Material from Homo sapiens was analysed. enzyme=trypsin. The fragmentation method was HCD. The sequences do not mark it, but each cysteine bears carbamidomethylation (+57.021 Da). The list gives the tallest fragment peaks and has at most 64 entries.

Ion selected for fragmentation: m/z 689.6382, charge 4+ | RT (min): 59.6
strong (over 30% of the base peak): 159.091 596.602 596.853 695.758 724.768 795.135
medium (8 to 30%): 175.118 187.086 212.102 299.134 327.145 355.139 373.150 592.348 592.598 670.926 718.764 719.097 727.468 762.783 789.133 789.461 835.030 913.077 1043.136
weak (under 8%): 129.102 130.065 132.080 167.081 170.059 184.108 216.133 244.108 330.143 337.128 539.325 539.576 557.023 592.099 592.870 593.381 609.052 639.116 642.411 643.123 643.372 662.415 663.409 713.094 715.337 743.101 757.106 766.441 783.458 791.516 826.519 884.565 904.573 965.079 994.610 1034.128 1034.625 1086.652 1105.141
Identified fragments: imm(W) at 159.091, y1 at 175.118, internal-PN-CO at 184.108, internal-PN at 212.102, internal-SK at 216.133, internal-GW at 244.108, internal-PNS at 299.134, b3-H2O at 355.139, b3 at 373.150, y15(3+) at 557.023, y22(4+) at 596.602, y22(4+) isotope at 596.853, y17(3+) at 609.052, y11(2+) at 642.411, y23(4+) at 643.123, y23(4+) isotope at 643.372, y12-NH3(2+) at 662.415, y18(3+) at 663.409, y12(2+) at 670.926, y19(3+) at 695.758, y20(3+) at 724.768, y13(2+) at 727.468, y21(3+) at 762.783, y14(2+) at 791.516, y22(3+) at 795.135, y15-NH3(2+) at 826.519, y15(2+) at 835.030, y16(2+) at 884.565, y17(2+) at 913.077, y18(2+) at 994.610, y19-H2O(2+) at 1034.128, y19-NH3(2+) at 1034.625, y19(2+) at 1043.136, y20(2+) at 1086.652
Candidate peptides: {"EGWPNSPYGVSKLGVTVLSRILARR": "confident"}
Modified residues: none; Matched intensity: 73%; Bonds covered: 14 of 24; From protein: Carbonyl reductase [NADPH] 3 (CBR3, O75828); Residues: 187-211; Organism: Homo sapiens; Residues whose order the peaks leave open: E1-G2, V15-R24